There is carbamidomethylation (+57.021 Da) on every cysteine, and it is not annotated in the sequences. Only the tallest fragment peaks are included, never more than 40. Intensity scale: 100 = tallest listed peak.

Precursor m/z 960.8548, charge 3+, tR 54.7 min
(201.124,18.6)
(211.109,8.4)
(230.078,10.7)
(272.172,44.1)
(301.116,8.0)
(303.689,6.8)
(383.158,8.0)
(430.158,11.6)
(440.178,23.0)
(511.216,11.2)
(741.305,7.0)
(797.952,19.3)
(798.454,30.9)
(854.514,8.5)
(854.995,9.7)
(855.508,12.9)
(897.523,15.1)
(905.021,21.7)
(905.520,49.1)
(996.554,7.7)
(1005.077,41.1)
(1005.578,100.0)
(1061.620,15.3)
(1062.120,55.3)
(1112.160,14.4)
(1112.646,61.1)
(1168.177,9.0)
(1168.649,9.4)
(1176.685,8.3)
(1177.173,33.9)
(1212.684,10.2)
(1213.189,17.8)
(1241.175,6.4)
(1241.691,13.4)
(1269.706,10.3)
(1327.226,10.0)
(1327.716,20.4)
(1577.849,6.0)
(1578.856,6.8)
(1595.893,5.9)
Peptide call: EVDGGAETLSLTLPAVITTDLRLNEPR
Estimated probability: 90%
Modified residues: none
Calculated mass: 2879.5240 Da
Mass error: +6.4 ppm
Matched intensity: 40%
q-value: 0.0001
Order not fixed by the main ion series: E1-E7, S10-L11, T12-L13, P14-D20, L21-E25, P26-R27
Peak identities: 201.124 is a2; 211.109 is b2-H2O; 230.078 is internal DGG; 272.172 is y2; 301.116 is internal DGGA; 383.158 is b4-H2O; 440.178 is b5-H2O; 511.216 is b6-H2O; 741.305 is b8-H2O; 797.952 is y14²⁺; 798.454 is y14²⁺ M+1; 897.523 is y7; 905.021 is y16²⁺; 996.554 is y18-NH3²⁺; 1005.077 is y18²⁺; 1061.620 is y19²⁺; 1112.160 is y20²⁺; 1577.849 is y14-NH3; 1578.856 is y14-NH3 M+1

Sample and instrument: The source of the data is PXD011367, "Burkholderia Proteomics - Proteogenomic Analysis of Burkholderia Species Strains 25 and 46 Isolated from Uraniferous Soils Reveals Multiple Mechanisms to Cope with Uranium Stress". Biological source: Burkholderia sp. H5.7(2011). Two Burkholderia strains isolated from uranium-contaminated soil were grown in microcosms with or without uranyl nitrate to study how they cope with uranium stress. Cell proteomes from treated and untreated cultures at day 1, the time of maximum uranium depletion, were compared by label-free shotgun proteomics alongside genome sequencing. Sample conditions: strain: SRS-46; genome: SAMN08567954; material: cells; treatment: untreated (no uranium); dose: 0 µM uranium; time: 1 day; medium: 4 M medium with 0.04% yeast extract. The digest was prepared with trypsin. The peptides were measured on Q Exactive.